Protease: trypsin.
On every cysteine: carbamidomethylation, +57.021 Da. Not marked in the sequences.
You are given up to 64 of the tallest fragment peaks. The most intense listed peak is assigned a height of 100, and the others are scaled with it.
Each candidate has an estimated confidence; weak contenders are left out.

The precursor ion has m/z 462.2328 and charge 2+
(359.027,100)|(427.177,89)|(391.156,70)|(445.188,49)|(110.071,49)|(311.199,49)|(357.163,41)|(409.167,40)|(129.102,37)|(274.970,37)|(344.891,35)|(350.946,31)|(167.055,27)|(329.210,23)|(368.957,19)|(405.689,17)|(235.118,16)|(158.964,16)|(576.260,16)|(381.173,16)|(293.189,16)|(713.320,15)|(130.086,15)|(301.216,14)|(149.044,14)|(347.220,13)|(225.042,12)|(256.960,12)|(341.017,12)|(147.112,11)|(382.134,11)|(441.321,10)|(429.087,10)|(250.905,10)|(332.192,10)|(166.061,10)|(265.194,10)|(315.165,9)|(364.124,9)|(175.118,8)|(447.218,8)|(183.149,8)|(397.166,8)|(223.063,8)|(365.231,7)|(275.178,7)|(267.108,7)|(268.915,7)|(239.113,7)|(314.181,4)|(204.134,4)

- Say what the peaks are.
  imm. H	110.071
y1-H2O	129.102
y1-NH3	130.086
y1	147.112
a2	183.149
y2	204.134
y3-H2O	314.181
y3-NH3	315.165
y3	332.192
y6++	357.163
y7++	405.689
y4	447.218
y5	576.260
y6	713.320

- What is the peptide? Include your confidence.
  LPHEDQGK, probability 0.99

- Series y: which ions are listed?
  y1, y2, y3, y4, y5, y6 and y7.

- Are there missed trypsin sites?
  No missed cleavages.

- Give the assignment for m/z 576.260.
  mz=576.260; ion=y5; description=the last 5 residues (EDQGK), charge 1+